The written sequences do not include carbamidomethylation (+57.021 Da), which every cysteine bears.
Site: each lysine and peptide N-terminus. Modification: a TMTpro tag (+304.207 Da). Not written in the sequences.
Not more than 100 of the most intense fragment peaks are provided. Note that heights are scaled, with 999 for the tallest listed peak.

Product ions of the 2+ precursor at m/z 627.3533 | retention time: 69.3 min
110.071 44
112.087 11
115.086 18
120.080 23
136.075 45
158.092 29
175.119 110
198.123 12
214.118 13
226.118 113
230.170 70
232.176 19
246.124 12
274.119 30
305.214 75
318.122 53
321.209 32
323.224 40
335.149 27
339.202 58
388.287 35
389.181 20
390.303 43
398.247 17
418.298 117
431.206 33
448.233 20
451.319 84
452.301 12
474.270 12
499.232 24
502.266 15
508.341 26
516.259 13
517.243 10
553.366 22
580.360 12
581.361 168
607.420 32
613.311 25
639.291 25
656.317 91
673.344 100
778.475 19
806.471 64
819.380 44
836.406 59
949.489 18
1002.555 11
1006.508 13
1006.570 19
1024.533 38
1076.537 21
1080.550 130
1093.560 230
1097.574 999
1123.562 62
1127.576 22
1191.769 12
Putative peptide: LYPQICR
Chance of being right: 98%
Modified residues: only the fixed ones
Error: -0.2 ppm
Intensity explained: 35%
Cleavages seen: 5 of 6
From protein: EGF-like repeat and discoidin I-like domain-containing protein 3 (Edil3, O35474)
Residues: 296-302
Protein's organism: Mus musculus
Residues whose order the peaks leave open: P3-Q4
Assignments:
175.119: y1
335.149: y2
448.233: y3
673.344: y5
836.406: y6
418.298: b1
581.361: b2
806.471: b4
158.092: y1-NH3
318.122: y2-NH3
431.206: y3-NH3
656.317: y5-NH3
819.380: y6-NH3
390.303: a1
553.366: a2
778.475: a4
339.202: int. PQI
389.181: int. YPQ
499.232: int. PQIC
502.266: int. YPQI
112.087: imm R-NH3
136.075: imm Y
305.214: tag ion

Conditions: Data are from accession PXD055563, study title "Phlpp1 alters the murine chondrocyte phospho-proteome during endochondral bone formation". Species: Mus musculus. Sample conditions: material: chondrocytes; extract: total protein (unenriched); fraction: 12. The peptides result from digestion with trypsin. Data were collected on Orbitrap Fusion Lumos.